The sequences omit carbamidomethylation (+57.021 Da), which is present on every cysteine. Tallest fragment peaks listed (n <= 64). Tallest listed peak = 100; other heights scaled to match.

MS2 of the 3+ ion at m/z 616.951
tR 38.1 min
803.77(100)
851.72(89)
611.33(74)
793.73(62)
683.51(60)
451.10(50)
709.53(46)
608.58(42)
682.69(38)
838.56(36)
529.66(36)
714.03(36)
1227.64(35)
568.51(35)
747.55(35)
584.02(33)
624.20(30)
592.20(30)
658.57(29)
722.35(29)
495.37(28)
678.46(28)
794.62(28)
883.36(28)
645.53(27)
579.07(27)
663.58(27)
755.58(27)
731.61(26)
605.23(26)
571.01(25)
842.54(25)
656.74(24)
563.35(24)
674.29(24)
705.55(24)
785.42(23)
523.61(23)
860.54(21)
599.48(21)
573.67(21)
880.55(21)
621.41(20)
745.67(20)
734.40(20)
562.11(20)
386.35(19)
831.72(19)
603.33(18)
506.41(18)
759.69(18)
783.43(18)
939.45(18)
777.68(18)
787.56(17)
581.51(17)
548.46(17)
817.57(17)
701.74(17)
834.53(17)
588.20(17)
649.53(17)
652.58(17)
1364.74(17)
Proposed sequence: FDCHYCKETLYGKK (confidence 99%)
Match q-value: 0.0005 | Protein: Four and a half LIM domains protein 2 (FHL2, A0A6J0STJ7) | Residues: 5-18 | Observed mass: 1847.831 Da | Residues the ladder does not order: Y5-C6, G12-K14
Fragment annotation: 495.37 (y4); 506.41 (b7++); 529.66 (y12+++); 571.01 (b8++); 608.58 (y5); 611.33 (precursor-H2O+++); 621.41 (b9++); 645.53 (y10++); 709.53 (y6); 714.03 (y11++); 759.69 (b11++); 793.73 (y12++); 838.56 (y7); 851.72 (y13++); 883.36 (b6)

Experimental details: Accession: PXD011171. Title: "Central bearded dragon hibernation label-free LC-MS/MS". Taxonomy: Pogona vitticeps. Proteolysis was carried out with trypsin. Spectrometer: Orbitrap Fusion Lumos. Fragment m/z values are accurate only to about 0.5.